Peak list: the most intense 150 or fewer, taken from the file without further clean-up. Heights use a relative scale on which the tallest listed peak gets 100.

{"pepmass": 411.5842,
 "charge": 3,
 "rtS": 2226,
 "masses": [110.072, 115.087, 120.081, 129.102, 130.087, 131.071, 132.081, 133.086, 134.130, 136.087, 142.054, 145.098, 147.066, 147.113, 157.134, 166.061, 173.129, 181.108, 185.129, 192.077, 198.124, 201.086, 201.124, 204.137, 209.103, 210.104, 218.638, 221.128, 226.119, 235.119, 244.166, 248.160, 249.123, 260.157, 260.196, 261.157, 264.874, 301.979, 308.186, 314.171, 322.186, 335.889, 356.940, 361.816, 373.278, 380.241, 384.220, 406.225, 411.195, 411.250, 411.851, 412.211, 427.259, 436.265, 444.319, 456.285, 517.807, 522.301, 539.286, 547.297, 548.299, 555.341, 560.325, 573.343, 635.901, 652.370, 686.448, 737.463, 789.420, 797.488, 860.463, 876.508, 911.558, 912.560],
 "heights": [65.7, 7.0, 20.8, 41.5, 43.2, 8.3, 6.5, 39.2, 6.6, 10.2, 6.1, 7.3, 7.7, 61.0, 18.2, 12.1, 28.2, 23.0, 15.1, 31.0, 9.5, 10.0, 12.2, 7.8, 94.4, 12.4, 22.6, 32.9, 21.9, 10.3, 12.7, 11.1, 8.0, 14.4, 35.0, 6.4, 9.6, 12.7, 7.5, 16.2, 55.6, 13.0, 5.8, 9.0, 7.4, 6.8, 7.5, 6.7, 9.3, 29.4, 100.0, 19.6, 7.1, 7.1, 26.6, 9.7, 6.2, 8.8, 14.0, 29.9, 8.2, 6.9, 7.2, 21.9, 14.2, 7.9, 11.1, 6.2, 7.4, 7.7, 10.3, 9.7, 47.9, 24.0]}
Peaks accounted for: y1 147.113 | y2 260.196 | y3 373.278 | y4 444.319 | y6 686.448 | y8 911.558 | y8++ 456.285 | y10++ 560.325 | b2 185.129 | b3 322.186 | b5 547.297 | b7 789.420 | b8 860.463 | y1-H2O 129.102 | y1-NH3 130.087 | y5-H2O 555.341 | y7-NH3 797.488 | a2 157.134 | int LEA 314.171 | int PQLEA 539.286 | int PQLEAL 652.370 | imm. H 110.072 | b5 13C 548.299 | y8 13C 912.560
Proposed peptide: LAHPQLEALLK (0.99)
Elemental formula: C57H97N15O15
Monoisotopic mass: 1231.7289 Da
Explained intensity: 41%
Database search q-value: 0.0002

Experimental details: enzyme=trypsin. Instrument: Q Exactive; fragmentation: HCD.